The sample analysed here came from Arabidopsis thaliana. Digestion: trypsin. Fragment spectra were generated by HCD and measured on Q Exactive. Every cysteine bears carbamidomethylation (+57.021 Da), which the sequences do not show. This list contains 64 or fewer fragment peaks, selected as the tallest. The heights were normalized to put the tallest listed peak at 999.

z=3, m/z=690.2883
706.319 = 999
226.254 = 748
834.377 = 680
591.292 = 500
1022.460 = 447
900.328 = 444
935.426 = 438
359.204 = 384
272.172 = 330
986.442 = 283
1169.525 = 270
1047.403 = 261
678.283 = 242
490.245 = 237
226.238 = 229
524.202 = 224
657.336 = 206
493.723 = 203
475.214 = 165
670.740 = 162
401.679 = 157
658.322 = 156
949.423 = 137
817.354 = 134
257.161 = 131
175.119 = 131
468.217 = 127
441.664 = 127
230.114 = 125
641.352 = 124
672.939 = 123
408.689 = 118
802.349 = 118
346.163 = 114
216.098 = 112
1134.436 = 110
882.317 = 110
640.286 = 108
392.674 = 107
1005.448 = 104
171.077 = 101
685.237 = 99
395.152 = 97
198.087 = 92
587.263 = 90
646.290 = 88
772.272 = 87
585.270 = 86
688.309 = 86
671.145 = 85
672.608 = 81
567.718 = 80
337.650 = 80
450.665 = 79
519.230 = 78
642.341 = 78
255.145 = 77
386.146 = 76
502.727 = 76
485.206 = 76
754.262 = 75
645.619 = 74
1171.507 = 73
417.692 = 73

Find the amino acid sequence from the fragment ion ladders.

The 3+ precursor at m/z 690.2883 corresponds to a neutral mass of 2067.843 Da.

From a start of water plus a proton (19.018), the y ions read from the C-terminal end:
y1 175.119: +156.101 = R
y2 272.172: +97.053 = P
y3 359.204: +87.032 = S
y4 490.245: +131.041 = M
y5 591.292: +101.047 = T
y6 706.319: +115.027 = D
y7 834.377: +128.058 = Q
y8 935.426: +101.049 = T
y9 1022.460: +87.034 = S
y10 1169.525: +147.065 = F
Step from the final y ion to the whole peptide (MH+): 899.33 = an unresolved gap

b ladder from the N-terminus, baseline proton = 1.007:
b2 257.161: +256.154 = tentatively K + Q, order unknown
b 685.237: +428.076 = an unresolved gap
b 772.272: +87.035 = S
b 900.328: +128.056 = Q
b 1047.403: +147.075 = F
b 1134.436: +87.033 = S

That gives [256.154 Da][428.076 Da]SQFSTQDTMSPR; these steps do not settle the rest.

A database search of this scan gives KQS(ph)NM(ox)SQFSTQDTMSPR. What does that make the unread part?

256.154 Da is KQ, whose residues add up to 256.154.
428.076 Da is S(ph)NM(ox), whose residues add up to 428.077.
Total: 2067.839 Da calculated, 2067.843 Da from the precursor.

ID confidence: 0.99
Matched peaks:
175.119,y1+
272.172,y2+
359.204,y3+
490.245,y4+
591.292,y5+
706.319,y6+
834.377,y7+
417.692,y7++
935.426,y8+
468.217,y8++
1022.460,y9+
1169.525,y10+
585.270,y10++
257.161,b2+
685.237,b5+
772.272,b6+
900.328,b7+
450.665,b7++
1047.403,b8+
524.202,b8++
1134.436,b9+
567.718,b9++
255.145,y2-NH3+
688.309,y6-H2O+
817.354,y7-NH3+
408.689,y7-H2O++
502.727,y9-H2O++
640.286,y11-H2O++
587.263,b5-H3PO4+
754.262,b6-H2O+
337.650,b6-H3PO4++
802.349,b7-H3PO4+
882.317,b7-H2O+
401.679,b7-H3PO4++
441.664,b7-H2O++
949.423,b8-H3PO4+
475.214,b8-H3PO4++
198.087,int. SQ-H2O
216.098,int. SQ
230.114,int. TQ